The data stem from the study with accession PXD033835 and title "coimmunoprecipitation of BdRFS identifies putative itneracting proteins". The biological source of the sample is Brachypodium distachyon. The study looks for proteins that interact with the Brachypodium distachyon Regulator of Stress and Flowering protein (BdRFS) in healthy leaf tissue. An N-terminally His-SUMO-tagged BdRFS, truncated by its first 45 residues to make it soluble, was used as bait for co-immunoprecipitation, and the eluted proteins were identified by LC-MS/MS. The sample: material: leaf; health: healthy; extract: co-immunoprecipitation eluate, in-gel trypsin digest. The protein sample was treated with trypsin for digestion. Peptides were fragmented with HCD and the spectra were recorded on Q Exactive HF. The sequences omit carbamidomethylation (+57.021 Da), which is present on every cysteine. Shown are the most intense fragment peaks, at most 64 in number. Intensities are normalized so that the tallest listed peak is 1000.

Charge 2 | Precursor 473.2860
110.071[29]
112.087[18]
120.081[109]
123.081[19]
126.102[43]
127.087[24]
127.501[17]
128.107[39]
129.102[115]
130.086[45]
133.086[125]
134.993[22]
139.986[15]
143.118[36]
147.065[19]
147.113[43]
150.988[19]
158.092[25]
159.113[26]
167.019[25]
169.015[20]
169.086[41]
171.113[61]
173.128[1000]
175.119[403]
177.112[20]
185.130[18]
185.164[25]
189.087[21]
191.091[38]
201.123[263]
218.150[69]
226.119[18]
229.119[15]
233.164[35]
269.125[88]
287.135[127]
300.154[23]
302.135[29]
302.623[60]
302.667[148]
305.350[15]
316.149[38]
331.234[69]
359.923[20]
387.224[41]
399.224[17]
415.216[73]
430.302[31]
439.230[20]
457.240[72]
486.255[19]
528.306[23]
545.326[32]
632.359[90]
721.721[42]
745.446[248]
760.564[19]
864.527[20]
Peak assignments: y1 147.113, y2 218.150, y3 331.234, y4 430.302, y5 545.326, y6 632.359, y7 745.446, b2 201.123, y1-H2O 129.102, y1-NH3 130.086, y5-NH3 528.306, a2 173.128, LA internal 185.130, SDV internal 302.135, LSD internal 316.149, DVLA internal 399.224, VLSD internal 415.216
Match: TVLSDVLAK - 99%
Modifications: none
Molecular formula: C42H76N10O14
Precursor mass error: +3.4 ppm
Matched intensity: 52%
Bond coverage: 7 of 8